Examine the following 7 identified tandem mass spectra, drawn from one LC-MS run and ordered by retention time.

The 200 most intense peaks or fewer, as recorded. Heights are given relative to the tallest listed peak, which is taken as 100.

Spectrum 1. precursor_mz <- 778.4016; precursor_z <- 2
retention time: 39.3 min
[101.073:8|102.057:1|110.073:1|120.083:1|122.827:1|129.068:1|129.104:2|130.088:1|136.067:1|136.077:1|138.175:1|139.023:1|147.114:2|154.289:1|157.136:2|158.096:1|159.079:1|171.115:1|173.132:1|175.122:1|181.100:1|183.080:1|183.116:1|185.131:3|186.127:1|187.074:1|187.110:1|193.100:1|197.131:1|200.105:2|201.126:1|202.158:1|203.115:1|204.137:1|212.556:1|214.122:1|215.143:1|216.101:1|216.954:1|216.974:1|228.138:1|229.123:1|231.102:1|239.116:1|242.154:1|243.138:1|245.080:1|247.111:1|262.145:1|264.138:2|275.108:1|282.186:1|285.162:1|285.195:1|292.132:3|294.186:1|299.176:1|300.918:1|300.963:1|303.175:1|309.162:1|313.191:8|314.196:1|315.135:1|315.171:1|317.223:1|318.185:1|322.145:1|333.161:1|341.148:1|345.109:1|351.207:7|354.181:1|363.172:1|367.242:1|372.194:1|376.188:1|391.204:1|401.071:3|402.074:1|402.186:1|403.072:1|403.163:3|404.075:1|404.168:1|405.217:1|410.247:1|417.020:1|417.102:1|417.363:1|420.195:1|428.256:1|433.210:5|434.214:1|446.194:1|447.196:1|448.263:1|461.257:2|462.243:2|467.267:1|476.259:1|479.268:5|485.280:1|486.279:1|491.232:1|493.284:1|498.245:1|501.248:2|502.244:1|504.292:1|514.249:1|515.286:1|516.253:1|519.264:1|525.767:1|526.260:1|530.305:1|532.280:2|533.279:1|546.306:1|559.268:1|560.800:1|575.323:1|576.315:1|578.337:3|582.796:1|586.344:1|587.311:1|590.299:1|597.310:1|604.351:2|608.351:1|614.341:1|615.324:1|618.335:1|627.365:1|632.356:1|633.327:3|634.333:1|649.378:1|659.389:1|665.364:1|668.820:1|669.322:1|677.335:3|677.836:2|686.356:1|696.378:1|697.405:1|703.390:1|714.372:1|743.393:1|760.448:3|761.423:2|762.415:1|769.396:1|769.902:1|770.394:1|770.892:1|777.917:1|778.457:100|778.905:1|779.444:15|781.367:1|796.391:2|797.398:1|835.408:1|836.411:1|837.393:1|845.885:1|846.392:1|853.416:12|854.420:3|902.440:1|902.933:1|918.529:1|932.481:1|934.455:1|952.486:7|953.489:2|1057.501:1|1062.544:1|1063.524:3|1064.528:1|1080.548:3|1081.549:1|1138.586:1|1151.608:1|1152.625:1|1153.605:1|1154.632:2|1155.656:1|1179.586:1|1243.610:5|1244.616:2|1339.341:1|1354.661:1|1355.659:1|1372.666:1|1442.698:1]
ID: IAQYQVGYTVGNDK (confidence 0.99)
Molecular formula: C69H106N18O23; Intensity explained: 34%; Bonds covered: 13 of 13
Peaks accounted for: imm Q = 101.073 | y1-H2O = 129.104 | y1-NH3 = 130.088 | imm Y = 136.077 | y1 = 147.114 | a2 = 157.136 | int TV-CO = 173.132 | int TV-H2O = 183.116 | b2 = 185.131 | int AQ = 200.105 | int TV = 201.126 | int QV = 228.138 | y2 = 262.145 | int QY-CO = 264.138 | int QVG = 285.162 | a3 = 285.195 | int QY = 292.132 | b3 = 313.191 | b3 13C = 314.196 | int GYT = 322.145 | int AQY = 363.172 | int TVGN = 372.194 | y3 = 376.188 | int YQV = 391.204 | int QYQ = 420.195 | y4 = 433.210 | y4 13C = 434.214 | a4 = 448.263 | b4 = 476.259 | int AQYQ = 491.232 | int QYQV = 519.264 | y5 = 532.280 | y5 13C = 533.279 | y6-H2O = 615.324 | y6 = 633.327 | y6 13C = 634.333 | y12-H2O(2+) = 677.335 | y12-H2O(2+) 13C = 677.836 | b6-NH3 = 686.356 | b6 = 703.390 | parent-H2O(2+) = 769.396 | parent-H2O(2+) 13C = 769.902 | y7 = 796.391 | y7 13C = 797.398 | y8-H2O = 835.408 | y8 = 853.416 | y8 13C = 854.420 | y9 = 952.486 | y9 13C = 953.489 | y10-H2O = 1062.544 | y10-NH3 = 1063.524 | y10-NH3 13C = 1064.528 | y10 = 1080.548 | y10 13C = 1081.549 | y11 = 1243.610 | y11 13C = 1244.616 | y13 = 1442.698

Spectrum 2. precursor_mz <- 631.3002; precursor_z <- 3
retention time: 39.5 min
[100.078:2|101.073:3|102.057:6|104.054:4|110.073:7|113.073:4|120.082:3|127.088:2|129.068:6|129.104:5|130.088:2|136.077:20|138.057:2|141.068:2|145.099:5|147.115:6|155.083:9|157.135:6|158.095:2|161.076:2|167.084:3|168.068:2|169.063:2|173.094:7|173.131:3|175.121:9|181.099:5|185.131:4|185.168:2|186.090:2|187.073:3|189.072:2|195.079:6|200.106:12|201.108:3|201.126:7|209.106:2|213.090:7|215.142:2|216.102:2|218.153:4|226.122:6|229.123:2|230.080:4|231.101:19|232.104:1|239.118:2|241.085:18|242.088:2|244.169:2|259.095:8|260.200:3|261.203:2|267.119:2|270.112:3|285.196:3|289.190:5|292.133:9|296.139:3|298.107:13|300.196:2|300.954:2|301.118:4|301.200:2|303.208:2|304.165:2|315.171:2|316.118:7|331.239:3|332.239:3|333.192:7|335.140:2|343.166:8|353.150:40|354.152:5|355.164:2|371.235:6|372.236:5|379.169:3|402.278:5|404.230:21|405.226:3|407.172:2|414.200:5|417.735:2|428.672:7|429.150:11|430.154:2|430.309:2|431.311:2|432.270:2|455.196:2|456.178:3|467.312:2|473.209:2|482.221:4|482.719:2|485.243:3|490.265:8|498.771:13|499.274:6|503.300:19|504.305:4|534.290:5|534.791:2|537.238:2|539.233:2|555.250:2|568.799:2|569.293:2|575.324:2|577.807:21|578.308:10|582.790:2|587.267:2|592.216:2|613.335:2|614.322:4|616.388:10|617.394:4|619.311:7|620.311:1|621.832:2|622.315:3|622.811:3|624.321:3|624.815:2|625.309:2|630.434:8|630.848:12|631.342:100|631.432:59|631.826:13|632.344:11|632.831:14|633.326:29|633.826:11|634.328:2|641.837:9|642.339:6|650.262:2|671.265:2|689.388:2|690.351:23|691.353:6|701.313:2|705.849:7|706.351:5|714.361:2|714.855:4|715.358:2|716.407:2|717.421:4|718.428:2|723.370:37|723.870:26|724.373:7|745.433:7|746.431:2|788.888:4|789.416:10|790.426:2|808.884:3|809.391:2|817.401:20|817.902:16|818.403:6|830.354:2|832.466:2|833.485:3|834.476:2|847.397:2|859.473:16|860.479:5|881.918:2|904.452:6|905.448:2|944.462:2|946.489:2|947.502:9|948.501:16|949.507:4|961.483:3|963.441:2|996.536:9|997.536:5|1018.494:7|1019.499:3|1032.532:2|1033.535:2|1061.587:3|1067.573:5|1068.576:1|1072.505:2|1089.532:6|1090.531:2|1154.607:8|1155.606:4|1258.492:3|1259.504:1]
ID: EEGMYQSAHNELVASAR (confidence 0.99)
Molecular formula: C78H122N24O29S; Intensity explained: 44%; Bonds covered: 15 of 16
Peaks accounted for: imm Q = 101.073 | a1 = 102.057 | imm M = 104.054 | imm H = 110.073 | imm Y = 136.077 | y1-NH3 = 158.095 | int GM-CO = 161.076 | int EG-H2O = 169.063 | y1 = 175.121 | int EG = 187.073 | int GM = 189.072 | int AH = 209.106 | int QS = 216.102 | a2 = 231.101 | a2 13C = 232.104 | b2-H2O = 241.085 | b2-H2O 13C = 242.088 | b2 = 259.095 | int YQ = 292.133 | int SAH = 296.139 | b3-H2O = 298.107 | b3 = 316.118 | y3 = 333.192 | int LVAS = 371.235 | y4 = 404.230 | b4-H2O = 429.150 | b4-H2O 13C = 430.154 | y9(2+) = 498.771 | y9(2+) 13C = 499.274 | y5 = 503.300 | y5 13C = 504.305 | y10(2+) = 534.290 | y10(2+) 13C = 534.791 | y11-H2O(2+) = 568.799 | y11-NH3(2+) = 569.293 | y11(2+) = 577.807 | y11(2+) 13C = 578.308 | b5-H2O = 592.216 | y6 = 616.388 | y6 13C = 617.394 | y12-NH3(2+) = 633.326 | y12-NH3(2+) 13C = 633.826 | y12-NH3(2+) 13C2 = 634.328 | y12(2+) = 641.837 | y12(2+) 13C = 642.339 | y13-H2O(2+) = 714.361 | y13-NH3(2+) = 714.855 | y13-NH3(2+) 13C = 715.358 | y13(2+) = 723.370 | y13(2+) 13C = 723.870 | y13(2+) 13C2 = 724.373 | y7 = 745.433 | y7 13C = 746.431 | y14(2+) = 788.888 | y15-NH3(2+) = 808.884 | y15-NH3(2+) 13C = 809.391 | y15(2+) = 817.401 | y15(2+) 13C = 817.902 | y15(2+) 13C2 = 818.403 | y8 = 859.473 | y8 13C = 860.479 | y16(2+) = 881.918 | y9 = 996.536 | y9 13C = 997.536 | y10 = 1067.573 | y10 13C = 1068.576 | y11 = 1154.607 | y11 13C = 1155.606 | b11-H2O = 1258.492 | b11-H2O 13C = 1259.504

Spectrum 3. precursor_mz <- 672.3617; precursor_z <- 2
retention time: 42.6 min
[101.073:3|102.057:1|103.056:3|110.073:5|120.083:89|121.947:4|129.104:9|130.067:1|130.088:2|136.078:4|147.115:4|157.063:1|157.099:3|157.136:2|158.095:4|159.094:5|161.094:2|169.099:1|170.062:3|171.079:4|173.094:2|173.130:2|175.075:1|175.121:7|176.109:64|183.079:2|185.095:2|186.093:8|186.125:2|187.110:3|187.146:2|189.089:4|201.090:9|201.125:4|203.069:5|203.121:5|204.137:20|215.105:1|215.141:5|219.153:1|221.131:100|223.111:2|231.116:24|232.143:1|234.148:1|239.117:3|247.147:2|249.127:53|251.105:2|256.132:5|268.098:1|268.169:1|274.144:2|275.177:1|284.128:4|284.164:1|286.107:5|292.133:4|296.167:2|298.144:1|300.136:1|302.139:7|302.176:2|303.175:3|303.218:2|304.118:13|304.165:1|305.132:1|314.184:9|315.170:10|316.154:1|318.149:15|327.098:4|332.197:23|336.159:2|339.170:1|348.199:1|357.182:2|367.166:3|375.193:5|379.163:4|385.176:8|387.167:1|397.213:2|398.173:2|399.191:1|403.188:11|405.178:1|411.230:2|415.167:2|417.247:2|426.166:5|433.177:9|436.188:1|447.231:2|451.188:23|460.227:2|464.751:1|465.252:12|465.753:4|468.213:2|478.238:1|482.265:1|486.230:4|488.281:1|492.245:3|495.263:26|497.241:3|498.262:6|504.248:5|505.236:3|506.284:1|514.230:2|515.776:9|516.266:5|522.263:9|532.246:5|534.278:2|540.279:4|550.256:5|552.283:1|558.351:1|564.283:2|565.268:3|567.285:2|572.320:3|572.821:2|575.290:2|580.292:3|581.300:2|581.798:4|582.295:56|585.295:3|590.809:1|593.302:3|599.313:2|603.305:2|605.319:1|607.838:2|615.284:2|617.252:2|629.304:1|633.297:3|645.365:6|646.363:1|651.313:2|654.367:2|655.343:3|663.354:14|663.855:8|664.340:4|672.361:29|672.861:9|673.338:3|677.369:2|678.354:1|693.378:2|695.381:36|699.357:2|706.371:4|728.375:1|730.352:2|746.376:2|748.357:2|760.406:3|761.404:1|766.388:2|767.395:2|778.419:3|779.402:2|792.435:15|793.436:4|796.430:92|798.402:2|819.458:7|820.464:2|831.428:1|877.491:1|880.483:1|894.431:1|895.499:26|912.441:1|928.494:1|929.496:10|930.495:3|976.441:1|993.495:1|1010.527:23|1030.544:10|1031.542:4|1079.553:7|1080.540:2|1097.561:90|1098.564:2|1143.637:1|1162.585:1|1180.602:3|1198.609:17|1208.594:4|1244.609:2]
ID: EAITHFEVIER (confidence 0.99)
Molecular formula: C60H94N16O19; Intensity explained: 20%; Bonds covered: 9 of 10
Peaks accounted for: a1 = 102.057 | imm H = 110.073 | imm F = 120.083 | y1-NH3 = 158.095 | a2 = 173.094 | y1 = 175.121 | b2-H2O = 183.079 | b2 = 201.090 | b3-H2O = 296.167 | y2 = 304.165 | y5-H2O(2+) = 314.184 | b4-H2O = 397.213 | y3 = 417.247 | y7(2+) = 465.252 | y7(2+) 13C = 465.753 | y8(2+) = 515.776 | b5-H2O = 534.278 | b5 = 552.283 | y9(2+) = 572.320 | y9(2+) 13C = 572.821 | y10(2+) = 607.838 | y5 = 645.365 | parent-H2O(2+) = 663.354 | parent-H2O(2+) 13C = 663.855 | parent(2+) = 672.361 | parent(2+) 13C = 672.861 | b6 = 699.357 | y6 = 792.435 | y6 13C = 793.436 | y7 = 929.496 | y7 13C = 930.495 | y8 = 1030.544 | y8 13C = 1031.542 | y9 = 1143.637
Probable second peptide in the scan: FTSDVTLSYQGK, 2+, precursor 673.34. Ions: y1 = 147.115 | y2 = 204.137 | b2 = 249.127 | y3 = 332.197 | b3 = 336.159 | b4 = 451.188 | y4 = 495.263 | b5 = 550.256 | y5 = 582.295 | y6 = 695.381 | y7 = 796.430 | y8 = 895.499 | y9 = 1010.527 | y10 = 1097.561 | y11 = 1198.609

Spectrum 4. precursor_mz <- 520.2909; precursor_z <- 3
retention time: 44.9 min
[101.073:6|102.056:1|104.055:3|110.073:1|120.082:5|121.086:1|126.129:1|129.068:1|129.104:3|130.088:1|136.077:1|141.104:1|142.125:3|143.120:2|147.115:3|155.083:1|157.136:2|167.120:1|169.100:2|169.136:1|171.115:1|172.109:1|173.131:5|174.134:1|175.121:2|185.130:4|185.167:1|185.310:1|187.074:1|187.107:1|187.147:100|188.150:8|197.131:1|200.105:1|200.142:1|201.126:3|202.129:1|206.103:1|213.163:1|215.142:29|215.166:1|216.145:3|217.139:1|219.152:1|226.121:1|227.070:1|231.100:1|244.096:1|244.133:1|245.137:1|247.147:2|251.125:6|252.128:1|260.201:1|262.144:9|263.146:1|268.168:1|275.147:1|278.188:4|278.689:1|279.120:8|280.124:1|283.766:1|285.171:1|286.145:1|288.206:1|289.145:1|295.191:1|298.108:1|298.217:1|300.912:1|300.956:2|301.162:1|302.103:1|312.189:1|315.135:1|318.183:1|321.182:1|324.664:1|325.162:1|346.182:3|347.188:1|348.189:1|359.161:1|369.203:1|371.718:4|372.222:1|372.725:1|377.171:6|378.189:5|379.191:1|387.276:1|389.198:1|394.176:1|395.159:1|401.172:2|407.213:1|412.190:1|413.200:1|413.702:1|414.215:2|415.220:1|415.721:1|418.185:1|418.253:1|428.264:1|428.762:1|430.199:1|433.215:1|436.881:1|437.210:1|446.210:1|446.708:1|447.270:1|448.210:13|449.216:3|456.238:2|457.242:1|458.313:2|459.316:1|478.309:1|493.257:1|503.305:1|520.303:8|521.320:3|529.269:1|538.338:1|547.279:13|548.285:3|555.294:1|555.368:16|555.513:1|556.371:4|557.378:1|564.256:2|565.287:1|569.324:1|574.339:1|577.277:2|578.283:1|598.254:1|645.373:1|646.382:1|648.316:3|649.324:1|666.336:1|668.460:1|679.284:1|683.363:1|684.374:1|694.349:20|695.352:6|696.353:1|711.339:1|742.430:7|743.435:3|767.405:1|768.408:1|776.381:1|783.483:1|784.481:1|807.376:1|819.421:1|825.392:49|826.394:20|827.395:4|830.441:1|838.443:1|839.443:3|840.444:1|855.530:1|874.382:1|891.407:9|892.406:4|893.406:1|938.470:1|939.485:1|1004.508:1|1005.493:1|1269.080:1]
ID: RQEYAQDIPAVLR (confidence 0.90)
Molecular formula: C68H111N21O21; Intensity explained: 13%; Bonds covered: 11 of 12
Peaks accounted for: imm Q = 101.073 | imm E = 102.056 | imm Y = 136.077 | y1 = 175.121 | y5(2+) = 278.188 | y5(2+) 13C = 278.689 | b2 = 285.171 | y2 = 288.206 | b4(2+) = 289.145 | b5(2+) = 324.664 | y3 = 387.276 | b3 = 414.215 | b3 13C = 415.220 | b7(2+) = 446.210 | b7(2+) 13C = 446.708 | y8-H2O(2+) = 447.270 | y4 = 458.313 | y4 13C = 459.316 | y5-NH3 = 538.338 | y5 = 555.368 | y5 13C = 556.371 | y5 13C2 = 557.378 | b4 = 577.277 | b4 13C = 578.283 | b5 = 648.316 | b5 13C = 649.324 | y6 = 668.460 | b6 = 776.381 | y7 = 783.483 | y7 13C = 784.481 | b7-NH3 = 874.382 | b7 = 891.407 | b7 13C = 892.406 | b7 13C2 = 893.406
Probable second peptide in the scan: AIIPAAGLGTR, 2+, precursor 520.32. Ions: b2 = 185.130 | b3 = 298.217 | y6 = 574.339 | y7 = 645.373 | y8 = 742.430

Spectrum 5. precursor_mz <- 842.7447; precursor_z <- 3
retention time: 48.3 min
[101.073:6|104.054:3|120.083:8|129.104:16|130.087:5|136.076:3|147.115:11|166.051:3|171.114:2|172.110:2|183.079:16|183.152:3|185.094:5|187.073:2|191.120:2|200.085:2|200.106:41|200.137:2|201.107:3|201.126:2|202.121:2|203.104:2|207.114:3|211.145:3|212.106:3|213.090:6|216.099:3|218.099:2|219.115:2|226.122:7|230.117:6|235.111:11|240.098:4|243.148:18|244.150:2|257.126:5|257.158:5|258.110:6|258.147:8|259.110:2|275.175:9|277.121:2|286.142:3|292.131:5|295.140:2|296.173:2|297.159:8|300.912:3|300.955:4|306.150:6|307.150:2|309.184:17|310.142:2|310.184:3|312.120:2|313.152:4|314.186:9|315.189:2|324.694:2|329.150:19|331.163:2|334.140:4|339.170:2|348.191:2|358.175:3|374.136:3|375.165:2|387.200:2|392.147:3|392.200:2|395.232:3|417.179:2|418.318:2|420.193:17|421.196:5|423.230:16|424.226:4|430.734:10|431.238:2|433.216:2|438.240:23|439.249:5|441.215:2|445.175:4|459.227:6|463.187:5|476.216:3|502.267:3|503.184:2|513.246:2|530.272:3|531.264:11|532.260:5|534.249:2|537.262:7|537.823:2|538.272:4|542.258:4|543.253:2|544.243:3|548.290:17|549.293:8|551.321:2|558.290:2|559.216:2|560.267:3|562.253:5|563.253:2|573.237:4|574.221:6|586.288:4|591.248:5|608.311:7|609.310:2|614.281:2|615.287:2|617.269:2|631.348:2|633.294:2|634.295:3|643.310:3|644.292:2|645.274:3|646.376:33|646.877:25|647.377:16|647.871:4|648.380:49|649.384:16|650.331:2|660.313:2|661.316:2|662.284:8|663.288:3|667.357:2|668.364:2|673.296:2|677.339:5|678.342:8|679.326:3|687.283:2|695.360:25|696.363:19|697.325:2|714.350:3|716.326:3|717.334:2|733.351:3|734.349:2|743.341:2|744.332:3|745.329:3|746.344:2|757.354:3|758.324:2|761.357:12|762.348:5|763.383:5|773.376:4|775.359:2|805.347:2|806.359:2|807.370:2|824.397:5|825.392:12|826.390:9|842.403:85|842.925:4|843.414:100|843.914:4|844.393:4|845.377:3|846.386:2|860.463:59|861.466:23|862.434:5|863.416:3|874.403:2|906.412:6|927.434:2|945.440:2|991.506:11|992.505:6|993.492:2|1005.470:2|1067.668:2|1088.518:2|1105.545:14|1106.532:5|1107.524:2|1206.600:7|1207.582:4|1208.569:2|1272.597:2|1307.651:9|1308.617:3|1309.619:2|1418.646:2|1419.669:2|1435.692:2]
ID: AQEFDAVTTQQTTNMPDPIYQK (confidence 0.99)
Molecular formula: C109H168N28O39S; Intensity explained: 43%; Bonds covered: 16 of 21
Peaks accounted for: imm Q = 101.073 | imm M = 104.054 | imm F = 120.083 | y1-H2O = 129.104 | y1-NH3 = 130.087 | imm Y = 136.076 | y1 = 147.115 | int AV = 171.114 | a2 = 172.110 | b2-NH3 = 183.079 | int PI-CO = 183.152 | int PD-CO = 185.094 | int DA = 187.073 | b2 = 200.106 | b2 13C = 201.107 | int VT = 201.126 | int TQ-CO = 202.121 | int TT = 203.104 | int PI = 211.145 | int TQ-H2O = 212.106 | int PD = 213.090 | int TN = 216.099 | int TQ = 230.117 | int QQ = 257.126 | int QE = 258.110 | y2-NH3 = 258.147 | int EF-H2O = 259.110 | y2 = 275.175 | int EF = 277.121 | int DAV = 286.142 | int YQ = 292.131 | int PDP = 310.142 | b3-NH3 = 312.120 | int TTQ-H2O = 313.152 | y5(2+) = 324.694 | b3 = 329.150 | int TTQ = 331.163 | int TQQ = 358.175 | int EFD = 392.147 | int PDPI = 423.230 | y7(2+) = 430.734 | y7(2+) 13C = 431.238 | int FDAV = 433.216 | y3 = 438.240 | int TTQQ = 459.227 | int EFDA = 463.187 | b4 = 476.216 | y4 = 551.321 | a5 = 563.253 | b5-H2O = 573.237 | b5-NH3 = 574.221 | b5 = 591.248 | y5-NH3 = 631.348 | a6 = 634.295 | y5 = 648.380 | y5 13C = 649.384 | b6 = 662.284 | b6 13C = 663.288 | int PDPIYQ = 714.350 | b7-H2O = 743.341 | b7-NH3 = 744.332 | b7-NH3 13C = 745.329 | b7 = 761.357 | y13-H2O(2+) = 773.376 | y14-NH3(2+) = 824.397 | b8-H2O = 844.393 | b8-NH3 = 845.377 | b8-NH3 13C = 846.386 | y7 = 860.463 | y7 13C = 861.466 | b9-H2O = 945.440 | y8 = 991.506 | y8 13C = 992.505 | y9-NH3 = 1088.518 | y9 = 1105.545 | y10 = 1206.600 | y11 = 1307.651

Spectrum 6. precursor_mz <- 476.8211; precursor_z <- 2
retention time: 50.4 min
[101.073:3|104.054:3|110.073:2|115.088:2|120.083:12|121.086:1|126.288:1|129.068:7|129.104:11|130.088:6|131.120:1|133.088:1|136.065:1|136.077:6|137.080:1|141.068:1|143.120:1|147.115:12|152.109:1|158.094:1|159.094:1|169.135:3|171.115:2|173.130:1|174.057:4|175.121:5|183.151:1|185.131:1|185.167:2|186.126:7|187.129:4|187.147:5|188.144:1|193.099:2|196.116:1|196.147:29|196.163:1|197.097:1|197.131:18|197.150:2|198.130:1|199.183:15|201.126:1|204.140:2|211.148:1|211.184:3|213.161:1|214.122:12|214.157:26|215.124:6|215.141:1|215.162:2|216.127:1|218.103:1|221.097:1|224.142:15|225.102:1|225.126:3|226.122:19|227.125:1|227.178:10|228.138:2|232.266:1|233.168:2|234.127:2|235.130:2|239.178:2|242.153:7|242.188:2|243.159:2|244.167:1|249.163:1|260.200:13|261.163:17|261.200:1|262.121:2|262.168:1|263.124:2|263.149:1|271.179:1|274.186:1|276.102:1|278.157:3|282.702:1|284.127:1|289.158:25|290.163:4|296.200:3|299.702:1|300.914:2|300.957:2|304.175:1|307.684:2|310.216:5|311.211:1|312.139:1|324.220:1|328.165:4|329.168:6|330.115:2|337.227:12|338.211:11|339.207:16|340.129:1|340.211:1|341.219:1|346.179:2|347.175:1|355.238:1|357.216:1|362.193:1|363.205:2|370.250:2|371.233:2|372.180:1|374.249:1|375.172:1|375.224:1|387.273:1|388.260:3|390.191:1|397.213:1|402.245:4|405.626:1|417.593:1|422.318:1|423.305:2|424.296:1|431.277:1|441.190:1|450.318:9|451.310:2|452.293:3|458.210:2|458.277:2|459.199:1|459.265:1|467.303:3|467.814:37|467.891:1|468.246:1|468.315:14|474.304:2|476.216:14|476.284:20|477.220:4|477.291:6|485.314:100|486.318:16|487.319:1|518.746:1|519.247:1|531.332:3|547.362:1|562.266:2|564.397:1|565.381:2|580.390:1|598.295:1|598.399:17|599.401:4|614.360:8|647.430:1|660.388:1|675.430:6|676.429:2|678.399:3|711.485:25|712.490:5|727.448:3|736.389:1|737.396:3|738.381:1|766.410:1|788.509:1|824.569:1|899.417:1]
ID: QIIIPQLK (confidence 0.99)
Molecular formula: C45H81N11O11; Intensity explained: 54%; Bonds covered: 7 of 7
Peaks accounted for: a1 = 101.073 | y1-H2O = 129.104 | y1-NH3 = 130.088 | y1 = 147.115 | int IP-CO = 183.151 | int II-CO = 199.183 | int IP = 211.148 | a2 = 214.157 | a2 13C = 215.162 | b2-H2O = 224.142 | b2-NH3 = 225.126 | int PQ = 226.122 | int PQ 13C = 227.125 | int II = 227.178 | b2 = 242.153 | y2-H2O = 242.188 | y4(2+) = 243.159 | y2 = 260.200 | y5(2+) = 299.702 | b3-H2O = 337.227 | b3-NH3 = 338.211 | int IPQ = 339.207 | int IPQ 13C = 340.211 | b3 = 355.238 | y3-H2O = 370.250 | y3-NH3 = 371.233 | y3 = 388.260 | b4-H2O = 450.318 | int IIPQ = 452.293 | y4-H2O = 467.303 | parent-H2O(2+) = 467.814 | parent-H2O(2+) 13C = 468.315 | y4 = 485.314 | y4 13C = 486.318 | y4 13C2 = 487.319 | b5-H2O = 547.362 | b5 = 565.381 | y5 = 598.399 | y5 13C = 599.401 | b6-H2O = 675.430 | b6-H2O 13C = 676.429 | y6 = 711.485 | y6 13C = 712.490 | b7-H2O = 788.509 | y7 = 824.569

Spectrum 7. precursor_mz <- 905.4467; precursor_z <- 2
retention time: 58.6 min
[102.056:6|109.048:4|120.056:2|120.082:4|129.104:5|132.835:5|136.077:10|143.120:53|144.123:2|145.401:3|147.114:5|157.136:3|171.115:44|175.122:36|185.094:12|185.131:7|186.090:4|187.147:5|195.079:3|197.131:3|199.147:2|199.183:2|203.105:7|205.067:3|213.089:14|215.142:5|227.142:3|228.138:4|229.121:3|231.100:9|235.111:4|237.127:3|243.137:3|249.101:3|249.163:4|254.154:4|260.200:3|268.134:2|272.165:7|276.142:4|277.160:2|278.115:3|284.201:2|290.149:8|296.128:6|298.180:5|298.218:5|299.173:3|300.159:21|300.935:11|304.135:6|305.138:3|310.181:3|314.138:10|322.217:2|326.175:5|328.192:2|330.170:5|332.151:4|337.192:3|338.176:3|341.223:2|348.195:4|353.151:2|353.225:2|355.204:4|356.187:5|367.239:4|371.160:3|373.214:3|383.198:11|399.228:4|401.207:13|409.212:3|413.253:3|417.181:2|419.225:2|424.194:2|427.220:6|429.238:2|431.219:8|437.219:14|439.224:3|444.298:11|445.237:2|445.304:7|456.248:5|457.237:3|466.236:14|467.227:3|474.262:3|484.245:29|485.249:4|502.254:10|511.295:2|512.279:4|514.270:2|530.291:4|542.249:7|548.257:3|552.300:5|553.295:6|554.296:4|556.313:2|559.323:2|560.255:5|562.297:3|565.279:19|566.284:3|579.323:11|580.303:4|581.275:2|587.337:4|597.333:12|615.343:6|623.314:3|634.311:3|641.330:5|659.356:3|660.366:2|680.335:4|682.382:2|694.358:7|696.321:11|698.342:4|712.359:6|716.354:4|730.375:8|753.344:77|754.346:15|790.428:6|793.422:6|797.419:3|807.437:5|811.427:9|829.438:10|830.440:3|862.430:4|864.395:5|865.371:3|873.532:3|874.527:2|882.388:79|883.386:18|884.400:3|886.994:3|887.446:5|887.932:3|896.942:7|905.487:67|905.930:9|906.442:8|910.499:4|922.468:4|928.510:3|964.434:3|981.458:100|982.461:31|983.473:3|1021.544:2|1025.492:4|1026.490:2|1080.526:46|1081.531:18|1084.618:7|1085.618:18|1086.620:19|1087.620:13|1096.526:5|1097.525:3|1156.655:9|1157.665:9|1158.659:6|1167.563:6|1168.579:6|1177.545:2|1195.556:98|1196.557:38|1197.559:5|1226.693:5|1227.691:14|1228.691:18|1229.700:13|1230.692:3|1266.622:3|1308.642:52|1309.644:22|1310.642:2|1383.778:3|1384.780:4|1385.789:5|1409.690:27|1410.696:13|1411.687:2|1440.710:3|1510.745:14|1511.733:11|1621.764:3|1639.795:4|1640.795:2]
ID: GIETTLDVVEGMQFDR (confidence 0.99)
Molecular formula: C77H124N20O28S; Intensity explained: 63%; Bonds covered: 14 of 15
Peaks accounted for: imm E = 102.056 | imm F = 120.082 | a2 = 143.120 | a2 13C = 144.123 | b2 = 171.115 | y1 = 175.122 | int TT-H2O = 185.094 | int TL-CO = 187.147 | int TL-H2O = 197.131 | int VV = 199.147 | int TT = 203.105 | int ET-H2O = 213.089 | int TL = 215.142 | int LD = 229.121 | int ET = 231.100 | int IE = 243.137 | a3 = 272.165 | y2 = 290.149 | b3 = 300.159 | int ETT-H2O = 314.138 | int LDV = 328.192 | int TLD = 330.170 | int ETT = 332.151 | a4 = 373.214 | b4-H2O = 383.198 | b4 = 401.207 | int TLDV = 429.238 | int TTLD = 431.219 | y3 = 437.219 | int IETT = 445.237 | a5 = 474.262 | b5-H2O = 484.245 | b5-H2O 13C = 485.249 | b5 = 502.254 | y4-NH3 = 548.257 | y4 = 565.279 | y4 13C = 566.284 | b6-H2O = 597.333 | b6 = 615.343 | y5 = 696.321 | b7-H2O = 712.359 | b7 = 730.375 | y6 = 753.344 | y6 13C = 754.346 | b8-H2O = 811.427 | b8 = 829.438 | b8 13C = 830.440 | y7 = 882.388 | y7 13C = 883.386 | parent-NH3(2+) = 896.942 | b9-H2O = 910.499 | b9 = 928.510 | y8-NH3 = 964.434 | y8 = 981.458 | y8 13C = 982.461 | y8 13C2 = 983.473 | y9 = 1080.526 | y9 13C = 1081.531 | y10-H2O = 1177.545 | y10 = 1195.556 | y10 13C = 1196.557 | y10 13C2 = 1197.559 | y11 = 1308.642 | y11 13C = 1309.644 | y11 13C2 = 1310.642 | y12 = 1409.690 | y12 13C = 1410.696 | y12 13C2 = 1411.687 | y13 = 1510.745 | y14-H2O = 1621.764 | y14 = 1639.795 | y14 13C = 1640.795

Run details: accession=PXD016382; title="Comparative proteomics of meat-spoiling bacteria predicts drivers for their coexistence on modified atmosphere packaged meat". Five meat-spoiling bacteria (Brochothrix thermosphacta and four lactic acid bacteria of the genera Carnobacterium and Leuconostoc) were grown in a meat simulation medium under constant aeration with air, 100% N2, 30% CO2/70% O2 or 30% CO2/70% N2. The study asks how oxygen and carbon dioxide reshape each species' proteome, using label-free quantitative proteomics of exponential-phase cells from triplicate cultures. The sample: material: bacterial cells; medium: meat simulation medium; time: exponential growth phase. Digestion of the proteins employed trypsin. Instrument and fragmentation method: Q Exactive HF-X, HCD.